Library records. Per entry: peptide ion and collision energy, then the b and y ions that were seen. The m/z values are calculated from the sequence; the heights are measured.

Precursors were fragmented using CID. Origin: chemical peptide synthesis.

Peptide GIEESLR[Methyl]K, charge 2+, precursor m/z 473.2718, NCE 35
147.113  5 <y(1)>
171.113  31 <b(2)>
300.155  10 <b(3)>
317.230  8 <y(2)>
323.698  8 <y(5)^2+>
388.219  100 <y(6)^2+>
400.219  3 <b(7)^2+>
429.198  6 <b(4)>
430.314  18 <y(3)>
444.761  17 <y(7)^2+>
516.230  2 <b(5)>
517.346  60 <y(4)>
629.314  10 <b(6)>
646.388  80 <y(5)>
775.431  93 <y(6)>
799.431  26 <b(7)>

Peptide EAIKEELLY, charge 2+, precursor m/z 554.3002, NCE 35
182.081  81 <y(1)>
201.087  3 <b(2)>
295.165  36 <y(2)>
314.171  3 <b(3)>
407.221  3 <b(7)^2+>
408.249  9 <y(3)>
463.763  36 <b(8)^2+>
537.292  3 <y(4)>
666.334  3 <y(5)>
700.351  7 <b(6)>
794.429  16 <y(6)>
813.435  40 <b(7)>
907.513  10 <y(7)>
926.519  100 <b(8)>

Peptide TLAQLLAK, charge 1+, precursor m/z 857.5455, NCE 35
286.176  18 <b(3)>
331.234  15 <y(3)>
414.235  40 <b(4)>
444.318  55 <y(4)>
527.319  100 <b(5)>
572.377  23 <y(5)>
640.403  90 <b(6)>
643.414  63 <y(6)>
711.440  95 <b(7)>
756.498  8 <y(7)>

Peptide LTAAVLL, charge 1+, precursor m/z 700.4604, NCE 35
245.186  1 <y(2)>
286.176  4 <b(3)>
344.254  1 <y(3)>
357.213  12 <b(4)>
415.292  2 <y(4)>
456.282  62 <b(5)>
486.329  4 <y(5)>
569.366  100 <b(6)>
587.376  3 <y(6)>

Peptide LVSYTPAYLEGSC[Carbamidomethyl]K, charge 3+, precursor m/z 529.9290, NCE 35
213.160  16 <b(2)>
290.623  3 <y(5)^2+>
300.192  1 <b(3)>
347.165  10 <y(6)^2+>
428.697  6 <y(7)^2+>
451.197  26 <y(4)>
463.255  7 <b(4)>
464.216  2 <y(8)^2+>
512.742  21 <y(9)^2+>
563.266  6 <y(10)^2+>
564.303  8 <b(5)>
580.240  46 <y(5)>
644.798  3 <y(11)^2+>
688.314  100 <y(12)^2+>
693.324  10 <y(6)>
732.393  11 <b(7)>
737.848  5 <y(13)^2+>
856.387  1 <y(7)>
895.456  22 <b(8)>
1008.540  3 <b(9)>
1024.477  2 <y(9)>

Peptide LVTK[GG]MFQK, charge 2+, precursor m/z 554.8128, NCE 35
213.160  18 <b(2)>
275.171  7 <y(2)>
277.144  2 <y(4)^2+>
314.207  5 <b(3)>
344.197  5 <b(5)^2+>
398.213  1 <y(5)^2+>
417.731  2 <b(6)^2+>
422.240  18 <y(3)>
448.737  100 <y(6)^2+>
481.760  1 <b(7)^2+>
498.271  22 <y(7)^2+>
687.386  13 <b(5)>
795.418  18 <y(5)>
834.454  11 <b(6)>
896.466  97 <y(6)>
962.513  26 <b(7)>
995.534  2 <y(7)>

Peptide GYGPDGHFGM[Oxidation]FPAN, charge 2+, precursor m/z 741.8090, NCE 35
301.151  42 <y(3)>
342.640  3 <b(7)^2+>
375.166  4 <b(4)>
416.175  6 <b(8)^2+>
444.685  6 <b(9)^2+>
448.219  28 <y(4)>
468.705  6 <y(8)^2+>
490.193  9 <b(5)>
497.216  2 <y(9)^2+>
518.203  4 <b(10)^2+>
547.215  4 <b(6)>
554.729  3 <y(10)^2+>
591.737  6 <b(11)^2+>
595.254  19 <y(5)>
603.256  18 <y(11)^2+>
631.767  96 <y(12)^2+>
640.264  36 <b(12)^2+>
652.276  15 <y(6)>
675.782  94 <b(13)^2+>
684.274  15 <b(7)>
713.298  35 <y(13)^2+>
799.344  5 <y(7)>
831.342  15 <b(8)>
888.363  4 <b(9)>
936.403  4 <y(8)>
993.425  25 <y(9)>
1035.399  26 <b(10)>
1108.452  4 <y(10)>
1182.467  100 <b(11)>
1205.504  3 <y(11)>
1262.526  9 <y(12)>
1350.557  2 <b(13)>

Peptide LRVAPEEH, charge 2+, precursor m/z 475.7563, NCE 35
156.077  37 <y(1)>
220.653  5 <b(4)^2+>
270.192  5 <b(2)>
285.119  22 <y(2)>
369.261  2 <b(3)>
398.222  3 <b(7)^2+>
414.162  1 <y(3)>
419.214  2 <y(7)^2+>
440.298  24 <b(4)>
511.215  18 <y(4)>
537.351  2 <b(5)>
582.252  3 <y(5)>
666.393  77 <b(6)>
681.320  7 <y(6)>
795.436  100 <b(7)>

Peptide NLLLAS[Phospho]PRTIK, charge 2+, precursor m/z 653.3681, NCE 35
228.134  22 <b(2)>
260.197  9 <y(2)>
341.218  85 <b(3)>
361.245  9 <y(3)>
391.202  7 <y(6)^2+>
426.721  17 <y(7)^2+>
454.302  23 <b(4)>
473.250  4 <b(8)^2+>
483.263  16 <y(8)^2+>
517.346  10 <y(4)>
525.340  42 <b(5)>
539.805  74 <y(9)^2+>
580.315  17 <b(10)^2+>
596.347  100 <y(10)^2+>
614.398  86 <y(5)>
692.338  5 <b(6)>
781.397  65 <y(6)>
789.391  6 <b(7)>
852.434  91 <y(7)>
945.492  22 <b(8)>
965.518  57 <y(8)>
1046.539  9 <b(9)>
1078.602  20 <y(9)>
1159.624  27 <b(10)>

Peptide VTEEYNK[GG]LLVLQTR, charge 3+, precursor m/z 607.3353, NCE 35
201.123  5 <b(2)>
259.158  4 <y(4)^2+>
276.167  12 <y(2)>
308.692  5 <y(5)^2+>
365.235  9 <y(6)^2+>
404.225  50 <y(3)>
421.777  4 <y(7)^2+>
459.209  9 <b(4)>
489.730  5 <b(7)^2+>
517.309  93 <y(4)>
542.846  5 <y(8)^2+>
546.272  28 <b(8)^2+>
599.867  6 <y(9)^2+>
616.378  100 <y(5)>
622.272  11 <b(5)>
652.348  35 <b(10)^2+>
681.399  17 <y(10)^2+>
708.890  37 <b(11)^2+>
729.462  57 <y(6)>
736.315  13 <b(6)>
745.920  15 <y(11)^2+>
772.920  15 <b(12)^2+>
810.441  45 <y(12)^2+>
823.443  3 <b(13)^2+>
842.546  10 <y(7)>
860.965  16 <y(13)^2+>
978.453  7 <b(7)>
1091.537  13 <b(8)>
1204.621  9 <b(9)>
1303.689  2 <b(10)>

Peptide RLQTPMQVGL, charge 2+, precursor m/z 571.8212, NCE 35
189.123  9 <y(2)>
270.192  1 <b(2)>
288.192  15 <y(3)>
364.200  1 <b(6)^2+>
398.251  13 <b(3)>
416.250  6 <y(4)>
428.229  10 <b(7)^2+>
477.763  100 <b(8)^2+>
499.299  28 <b(4)>
506.274  55 <b(9)^2+>
644.344  26 <y(6)>
727.392  9 <b(6)>
745.391  10 <y(7)>
855.451  39 <b(7)>
954.519  23 <b(8)>
1011.540  5 <b(9)>